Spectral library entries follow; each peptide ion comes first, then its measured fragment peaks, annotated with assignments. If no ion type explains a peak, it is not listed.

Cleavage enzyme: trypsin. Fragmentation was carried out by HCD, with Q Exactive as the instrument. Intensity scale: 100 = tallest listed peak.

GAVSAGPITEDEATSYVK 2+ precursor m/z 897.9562
    129.066 / 5 "b2"
    129.103 / 13 "y1-H2O"
    130.087 / 5 "y1-NH3"
    136.076 / 10 "imm. Y"
    147.113 / 8 "y1"
    155.082 / 7 "GP internal"
    159.077 / 3 "SA internal"
    169.098 / 3 "VS-H2O internal"
    183.150 / 10 "PI-CO internal"
    187.109 / 9 "VS internal"
    198.088 / 7 "SAG-H2O internal"
    211.145 / 6 "PI internal"
    216.099 / 4 "SAG internal"
    226.120 / 4 "AGP internal"
    228.135 / 18 "b3"
    246.182 / 8 "y2"
    268.167 / 3 "GPI internal"
    297.157 / 8 "b4-H2O"
    315.168 / 14 "b4"
    358.210 / 11 "a5"
    368.195 / 16 "b5-H2O"
    386.205 / 10 "b5"
    409.245 / 5 "y3"
    415.231 / 6 "a6"
    425.216 / 10 "b6-H2O"
    443.227 / 8 "b6"
    496.279 / 9 "y4"
    597.327 / 12 "y5"
    653.365 / 3 "b8"
    667.831 / 5 "y12-H2O^2+"
    668.364 / 7 "y6"
    676.836 / 27 "y12^2+"
    705.347 / 12 "y13^2+"
    705.849 / 13 "y13^2+ isotope"
    740.864 / 6 "y14^2+"
    775.379 / 3 "y15-H2O^2+"
    784.381 / 9 "y15^2+"
    797.411 / 11 "y7"
    833.918 / 3 "y16^2+"
    834.423 / 4 "y16^2+ isotope"
    888.945 / 4 "precursor-H2O^2+"
    912.434 / 16 "y8"
    1041.477 / 24 "y9"
    1124.522 / 3 "y10-H2O"
    1142.526 / 60 "y10"
    1255.603 / 10 "y11"
    1334.653 / 4 "y12-H2O"
    1352.664 / 79 "y12"
    1391.681 / 4 "y13-H2O"
    1409.685 / 100 "y13"
    1480.725 / 28 "y14"
    1549.740 / 3 "y15-H2O"
    1567.757 / 20 "y15"
Certainty: 90%

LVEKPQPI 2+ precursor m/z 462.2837
    70.066 / 37 "imm. P"
    72.082 / 34 "imm. V"
    84.045 / 9 "imm. E-H2O"
    84.082 / 10 "imm. K-NH3"
    86.097 / 100 "imm. L/I"
    101.072 / 4 "imm. Q"
    102.056 / 8 "imm. E"
    132.103 / 2 "y1"
    185.166 / 42 "a2"
    201.124 / 6 "VE-CO internal"
    213.161 / 13 "b2"
    226.120 / 10 "PQ internal"
    229.119 / 2 "VE internal"
    229.156 / 27 "y2"
    240.136 / 3 "EK-H2O internal"
    258.146 / 4 "EK internal"
    340.189 / 2 "y3-NH3"
    437.242 / 4 "y4-NH3"
    454.268 / 12 "y4"
    483.258 / 6 "EKPQ internal"
    582.364 / 3 "y5"
    693.397 / 3 "y6-H2O"
    695.411 / 6 "b6"
    711.406 / 17 "y6"
    810.476 / 4 "y7"
Certainty: 99%

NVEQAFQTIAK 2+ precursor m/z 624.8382
    101.072 / 9 "imm. Q"
    102.056 / 16 "imm. E"
    120.082 / 34 "imm. F"
    129.103 / 27 "y1-H2O"
    130.087 / 8 "y1-NH3"
    147.113 / 21 "y1"
    186.125 / 100 "a2"
    200.140 / 6 "y2-H2O"
    201.124 / 21 "y2-NH3"
    214.120 / 43 "b2"
    218.151 / 11 "y2"
    331.236 / 4 "y3"
    343.163 / 11 "b3"
    432.284 / 11 "y4"
    560.344 / 10 "y5"
    707.410 / 19 "y6"
    778.449 / 25 "y7"
    889.488 / 8 "y8-NH3"
    906.509 / 24 "y8"
    1017.544 / 8 "y9-H2O"
    1018.528 / 4 "y9-NH3"
    1035.552 / 54 "y9"
Certainty: 99%